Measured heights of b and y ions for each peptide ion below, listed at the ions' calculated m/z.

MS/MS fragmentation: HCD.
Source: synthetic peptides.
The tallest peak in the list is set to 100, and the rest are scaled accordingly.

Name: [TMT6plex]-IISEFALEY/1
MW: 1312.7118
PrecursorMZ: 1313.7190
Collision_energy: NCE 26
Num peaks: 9
343.25 12 b1
456.34 19 b2
543.37 8 b3
672.41 34 b4
819.48 43 b5
890.52 79 b6
971.47 1 y8
1003.60 83 b7
1132.65 100 b8

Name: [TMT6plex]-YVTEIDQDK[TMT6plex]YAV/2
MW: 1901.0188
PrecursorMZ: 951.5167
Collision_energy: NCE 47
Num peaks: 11
393.23 100 b1
492.30 37 b2
593.35 22 b3
709.44 8 y4
722.39 25 b4
824.47 2 y5
835.48 5 b5
950.50 9 b6
952.53 2 y6
1078.56 1 b7
1193.59 3 b8

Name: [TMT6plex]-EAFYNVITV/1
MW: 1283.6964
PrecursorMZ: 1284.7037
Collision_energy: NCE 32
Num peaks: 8
359.21 22 b1
430.25 34 b2
577.32 52 b3
740.38 36 b4
854.42 100 b5
953.49 63 b6
1066.58 25 b7
1167.62 6 b8

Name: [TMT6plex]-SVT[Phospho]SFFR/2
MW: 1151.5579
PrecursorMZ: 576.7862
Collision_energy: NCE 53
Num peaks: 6
175.12 100 y1
317.20 79 b1
322.19 16 y2
416.27 29 b2
469.26 7 y3
556.29 7 y4

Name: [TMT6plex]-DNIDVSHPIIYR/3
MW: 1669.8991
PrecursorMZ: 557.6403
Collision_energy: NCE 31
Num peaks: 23
175.12 9 y1
331.21 8 y5 2+
338.18 1 y2
345.20 2 b1
399.73 5 y6 2+
451.27 7 y3
459.24 4 b2
492.78 4 y8 2+
505.76 6 b7 2+
564.35 9 y4
572.32 6 b3
610.83 3 b9 2+
661.40 100 y5
667.37 2 b10 2+
687.35 38 b4
748.90 3 b11 2+
786.42 19 b5
798.46 7 y6
873.45 48 b6
885.49 7 y7
984.56 1 y8
1010.51 4 b7
1099.59 2 y9

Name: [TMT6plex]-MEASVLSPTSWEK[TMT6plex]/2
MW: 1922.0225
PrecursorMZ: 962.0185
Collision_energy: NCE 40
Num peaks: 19
361.21 41 b1
376.28 58 y1
490.25 69 b2
505.32 31 y2
561.29 49 b3
648.32 100 b4
691.40 17 y3
747.39 52 b5
778.43 16 y4
860.47 30 b6
879.48 5 y5
947.51 17 b7
976.53 25 y6
1063.56 11 y7
1145.61 1 b9
1176.65 5 y8
1275.71 2 y9
1362.75 1 y10
1433.78 1 y11

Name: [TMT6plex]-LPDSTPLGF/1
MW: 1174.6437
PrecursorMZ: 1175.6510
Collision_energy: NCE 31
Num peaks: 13
223.11 2 y2
336.19 3 y3
343.25 95 b1
433.24 52 y4
440.31 4 b2
534.29 6 y5
555.33 88 b3
642.37 48 b4
743.41 100 b5
833.40 48 y8
840.47 3 b6
953.55 21 b7
1010.57 16 b8

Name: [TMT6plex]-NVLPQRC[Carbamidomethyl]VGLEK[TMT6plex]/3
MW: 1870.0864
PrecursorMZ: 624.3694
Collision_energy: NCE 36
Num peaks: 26
344.21 33 b1
376.28 31 y1
387.75 1 y5 2+
443.28 50 b2
469.29 23 b6 2+
505.32 28 y2
545.82 4 y7 2+
549.31 9 b7 2+
556.37 100 b3
598.84 4 b8 2+
609.84 2 y8 2+
618.40 14 y3
627.35 6 b9 2+
658.37 40 y9 2+
675.42 62 y4
683.89 5 b10 2+
714.91 24 y10 2+
748.42 16 b11 2+
764.45 21 y11 2+
774.49 20 y5
781.48 11 b5
934.52 22 y6
937.58 1 b6
1253.70 1 b9
1315.74 5 y9
1366.78 1 b10